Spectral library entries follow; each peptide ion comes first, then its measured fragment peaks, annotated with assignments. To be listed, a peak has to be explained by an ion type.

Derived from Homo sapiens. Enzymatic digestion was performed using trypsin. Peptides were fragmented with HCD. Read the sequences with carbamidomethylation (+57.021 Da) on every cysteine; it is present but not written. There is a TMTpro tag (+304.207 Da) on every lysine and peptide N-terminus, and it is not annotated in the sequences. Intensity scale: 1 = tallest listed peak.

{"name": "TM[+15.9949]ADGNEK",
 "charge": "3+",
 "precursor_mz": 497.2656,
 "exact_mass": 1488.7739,
 "productMz": [305.213,406.261,451.318,489.297,553.295,562.350,580.360,624.332,675.359],
 "h": [0.74,0.63,1.00,0.16,0.52,0.24,0.25,0.17,0.11],
 "assignment": ["intact tag","b1","y1","b2-CH4SO","b2","y2-H2O","y2","b3","b4-CH4SO"]}
Certainty: high

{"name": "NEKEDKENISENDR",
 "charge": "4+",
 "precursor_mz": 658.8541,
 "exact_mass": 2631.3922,
 "productMz": [158.092,175.118,290.145,305.213,387.161,404.187,419.256,555.324,612.837,620.261,654.599,654.847,704.869,733.343,762.381,820.097,820.428,847.386,976.428],
 "h": [0.10,1.00,0.07,0.15,0.10,0.21,0.08,0.09,0.19,0.23,0.07,0.20,0.27,0.10,0.09,0.18,0.34,0.24,0.08],
 "assignment": ["y1-NH3","y1","y2","intact tag","y3-NH3","y3","b1","b4++","b5++","y5","precursor-NH3++++","precursor-NH3++++ isotope","y9++","y6","y10++","b13+++","b13+++ isotope","y7","y8"]}
Certainty: high